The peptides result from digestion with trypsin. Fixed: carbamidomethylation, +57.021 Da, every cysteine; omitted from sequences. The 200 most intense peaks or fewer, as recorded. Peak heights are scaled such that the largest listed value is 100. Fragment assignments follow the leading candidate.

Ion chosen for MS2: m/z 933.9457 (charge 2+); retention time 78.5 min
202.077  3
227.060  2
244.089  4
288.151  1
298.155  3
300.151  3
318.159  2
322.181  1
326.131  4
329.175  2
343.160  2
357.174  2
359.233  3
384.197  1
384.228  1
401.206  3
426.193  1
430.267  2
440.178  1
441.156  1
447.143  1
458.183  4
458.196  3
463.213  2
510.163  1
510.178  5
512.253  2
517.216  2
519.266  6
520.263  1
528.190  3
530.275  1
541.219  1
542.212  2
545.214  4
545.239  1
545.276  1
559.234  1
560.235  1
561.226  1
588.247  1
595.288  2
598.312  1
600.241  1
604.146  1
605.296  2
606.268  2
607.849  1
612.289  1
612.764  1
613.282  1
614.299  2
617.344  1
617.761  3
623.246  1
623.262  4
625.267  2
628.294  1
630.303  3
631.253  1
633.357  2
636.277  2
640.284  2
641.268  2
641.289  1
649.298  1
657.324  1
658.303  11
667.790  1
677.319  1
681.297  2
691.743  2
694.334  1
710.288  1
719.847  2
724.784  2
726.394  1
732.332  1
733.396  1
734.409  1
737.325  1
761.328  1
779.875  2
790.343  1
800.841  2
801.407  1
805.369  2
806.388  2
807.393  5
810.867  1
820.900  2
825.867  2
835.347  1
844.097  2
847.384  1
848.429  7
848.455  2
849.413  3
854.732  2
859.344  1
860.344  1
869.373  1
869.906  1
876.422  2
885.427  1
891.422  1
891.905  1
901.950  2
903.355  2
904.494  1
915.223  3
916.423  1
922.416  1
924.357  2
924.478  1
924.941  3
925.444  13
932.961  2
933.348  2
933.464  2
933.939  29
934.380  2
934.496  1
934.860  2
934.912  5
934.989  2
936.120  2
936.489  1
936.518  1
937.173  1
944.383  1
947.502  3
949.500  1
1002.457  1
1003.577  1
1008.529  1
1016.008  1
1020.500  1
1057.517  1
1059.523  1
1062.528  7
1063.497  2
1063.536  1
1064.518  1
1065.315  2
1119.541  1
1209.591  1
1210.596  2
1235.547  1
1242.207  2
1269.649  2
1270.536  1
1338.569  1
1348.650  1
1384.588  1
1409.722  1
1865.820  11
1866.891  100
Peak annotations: y3 +ALR (359.233), y4 +C (519.266), y6 +TI (733.396), y7 +D (848.429), y8 +V (947.502), y9 +D (1062.528), y10 +F (1209.591), y10²⁺ (605.296), y12 +SI (1409.722), y15²⁺ +DVD (869.906), b2 +QD (244.089), b3 +V (343.160), b4 +D (458.183), b5 +S (545.214), b6 +I (658.303), b7 +F (805.369), b11 (1235.547), b3-NH3 (326.131), b4-H2O (440.178), b4-NH3 (441.156), b5-NH3 (528.190), b6-H2O (640.284), b6-NH3 (641.268), b8-NH3 (903.355), a6 (630.303), prec-H2O²⁺ (924.941), prec-NH3²⁺ (925.444), prec²⁺ (933.939), DSIF internal (463.213), b6-H2O+i (641.289), y9+i (1063.536)
Sequence: QDVDSIFDVDTICALR
Confidence: 0.99
Other contenders: n/a
Formula: C79H127N21O29S | Calculated monoisotopic mass: 1865.8829 Da | Precursor mass error: -3.3 ppm | Share of listed intensity explained: 29% | Observed mass: 1865.877 Da | Cleavage: one end was not made by the enzyme | Order not shown by the fragments: A14-R16